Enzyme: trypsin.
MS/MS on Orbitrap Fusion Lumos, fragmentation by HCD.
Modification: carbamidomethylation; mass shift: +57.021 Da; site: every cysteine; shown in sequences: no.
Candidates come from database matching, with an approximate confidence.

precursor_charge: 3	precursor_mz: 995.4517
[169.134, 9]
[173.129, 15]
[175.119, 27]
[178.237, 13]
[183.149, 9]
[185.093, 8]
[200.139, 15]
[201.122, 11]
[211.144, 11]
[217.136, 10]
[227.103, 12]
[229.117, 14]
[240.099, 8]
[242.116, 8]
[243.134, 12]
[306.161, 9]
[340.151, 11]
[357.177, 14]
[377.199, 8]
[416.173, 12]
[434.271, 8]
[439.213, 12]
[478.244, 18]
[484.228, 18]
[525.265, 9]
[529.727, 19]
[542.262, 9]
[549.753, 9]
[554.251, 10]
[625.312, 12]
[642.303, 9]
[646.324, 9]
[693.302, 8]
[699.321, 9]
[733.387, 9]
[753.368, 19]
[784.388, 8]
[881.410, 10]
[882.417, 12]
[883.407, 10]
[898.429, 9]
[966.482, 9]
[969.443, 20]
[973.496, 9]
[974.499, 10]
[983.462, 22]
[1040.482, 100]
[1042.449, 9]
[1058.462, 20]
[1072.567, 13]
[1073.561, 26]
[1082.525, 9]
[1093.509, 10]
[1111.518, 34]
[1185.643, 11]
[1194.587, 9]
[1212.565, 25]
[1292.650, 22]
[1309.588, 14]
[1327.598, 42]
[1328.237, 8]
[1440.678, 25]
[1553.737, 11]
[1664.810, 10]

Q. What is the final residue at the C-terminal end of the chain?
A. R, arginine.

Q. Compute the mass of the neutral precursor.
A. Subtract 1.00728 from the m/z and multiply the result by 3: 2983.333 Da.

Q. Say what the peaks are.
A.
175.119  y(1)
201.122  internal-LD-28
229.117  internal-LD
243.134  internal-LE
306.161  y(2)
377.199  y(3)
478.244  y(4)
625.312  y(5)
753.368  y(6)
882.417  y(7)
983.462  y(8)
1040.482  y(9)
1093.509  y(10)-18
1111.518  y(10)
1212.565  y(11)
1327.598  y(12)
1440.678  y(13)
1664.810  y(15)-18

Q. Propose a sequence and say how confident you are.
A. [Gln->pyro-Glu]-QVGVDCQQCMLEILDTAGTEQFTAMR
Certainty: very high, 99%

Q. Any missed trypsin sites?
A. No missed cleavages.